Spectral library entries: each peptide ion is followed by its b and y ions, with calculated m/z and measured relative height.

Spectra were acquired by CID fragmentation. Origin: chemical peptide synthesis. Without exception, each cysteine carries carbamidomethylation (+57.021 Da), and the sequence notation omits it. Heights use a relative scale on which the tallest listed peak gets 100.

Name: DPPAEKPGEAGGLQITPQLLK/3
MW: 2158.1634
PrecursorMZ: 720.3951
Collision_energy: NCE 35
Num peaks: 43
213.087 2 b2
260.197 3 y2
299.700 1 y5 2+
310.140 3 b3
350.224 2 y6 2+
373.281 2 y3
381.177 7 b4
470.795 11 y8 2+
496.738 1 b10 2+
510.219 8 b5
525.249 3 b11 2+
527.337 5 y9 2+
553.759 9 b12 2+
555.848 2 y10 2+
584.358 3 y11 2+
598.392 40 y5
610.301 40 b13 2+
619.877 4 y12 2+
638.314 9 b6
674.331 70 b14 2+
684.398 3 y13 2+
699.440 69 y6
712.909 3 y14 2+
730.873 35 b15 2+
761.435 11 y15 2+
781.396 40 b16 2+
812.524 59 y7
825.483 9 y16 2+
890.004 8 y17 2+
893.952 5 b18 2+
921.431 3 b9
925.523 11 y18 2+
940.583 39 y8
950.494 10 b19 2+
974.049 100 y19 2+
992.468 5 b10
1007.036 23 b20 2+
1049.490 5 b11
1053.667 2 y9
1106.511 6 b12
1110.688 1 y10
1167.710 2 y11
1219.595 12 b13

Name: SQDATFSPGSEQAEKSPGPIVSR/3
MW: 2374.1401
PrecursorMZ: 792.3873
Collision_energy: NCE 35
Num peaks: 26
331.125 7 b3
363.219 1 y7 2+
402.162 6 b4
470.782 2 y9 2+
503.210 7 b5
535.304 1 y10 2+
571.356 2 y5
628.378 1 y6
634.852 2 y12 2+
650.278 7 b6
699.373 3 y13 2+
725.430 11 y7
737.310 8 b7
742.889 2 y14 2+
771.400 5 y15 2+
782.350 1 b15 2+
812.462 4 y8
819.926 86 y16 2+
825.866 4 b16 2+
863.442 95 y17 2+
936.976 99 y18 2+
940.557 1 y9
978.416 6 b10
987.500 77 y19 2+
1023.019 32 y20 2+
1080.532 100 y21 2+

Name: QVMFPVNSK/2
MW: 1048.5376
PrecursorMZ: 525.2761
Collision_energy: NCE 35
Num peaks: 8
228.134 5 b2
359.175 3 b3
411.713 5 y7 2+
461.247 22 y8 2+
506.243 5 b4
544.309 100 y5
691.377 11 y6
822.418 22 y7

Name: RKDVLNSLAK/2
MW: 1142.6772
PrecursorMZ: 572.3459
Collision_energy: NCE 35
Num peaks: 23
218.150 20 y2
266.658 1 y5 2+
285.203 10 b2
331.234 19 y3
363.716 2 b6 2+
372.734 8 y7 2+
400.230 52 b3
407.233 5 b7 2+
418.266 13 y4
430.248 3 y8 2+
463.775 10 b8 2+
494.295 3 y9 2+
499.299 34 b4
532.309 15 y5
612.383 18 b5
645.393 9 y6
726.426 24 b6
744.461 55 y7
813.458 17 b7
859.488 16 y8
926.542 67 b8
987.583 11 y9
997.579 100 b9

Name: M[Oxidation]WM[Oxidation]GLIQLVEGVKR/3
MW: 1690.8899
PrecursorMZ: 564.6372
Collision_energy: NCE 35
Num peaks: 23
175.119 6 y1
294.677 3 y5 2+
303.214 3 y2
334.122 20 b2
344.211 6 y6 2+
400.753 6 y7 2+
459.304 26 y4
464.782 20 y8 2+
481.157 14 b3
521.324 54 y9 2+
538.179 9 b4
577.866 9 y10 2+
588.346 40 y5
606.377 100 y11 2+
651.263 14 b5
679.895 91 y12 2+
687.415 26 y6
764.347 11 b6
772.935 37 y13 2+
800.499 14 y7
892.406 14 b7
928.557 6 y8
1005.490 9 b8

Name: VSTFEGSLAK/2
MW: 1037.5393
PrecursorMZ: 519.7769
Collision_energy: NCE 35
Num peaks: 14
187.108 4 b2
218.150 1 y2
376.203 3 y7 2+
418.266 100 y4
426.727 9 y8 2+
435.224 1 b4
470.243 1 y9 2+
475.287 9 y5
564.266 2 b5
604.330 13 y6
751.398 13 y7
852.446 23 y8
892.441 2 b9
939.478 5 y9

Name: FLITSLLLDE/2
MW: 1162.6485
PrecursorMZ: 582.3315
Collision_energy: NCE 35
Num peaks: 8
263.087 40 y2
376.171 80 y3
489.255 100 y4
675.408 80 b6
788.492 60 b7
790.419 20 y7
901.576 100 b8
1016.587 40 y9

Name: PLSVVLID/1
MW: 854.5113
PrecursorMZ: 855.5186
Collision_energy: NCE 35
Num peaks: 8
298.176 2 b3
397.245 7 b4
496.313 28 b5
558.350 2 y5
609.397 79 b6
645.382 3 y6
722.481 100 b7
758.466 7 y7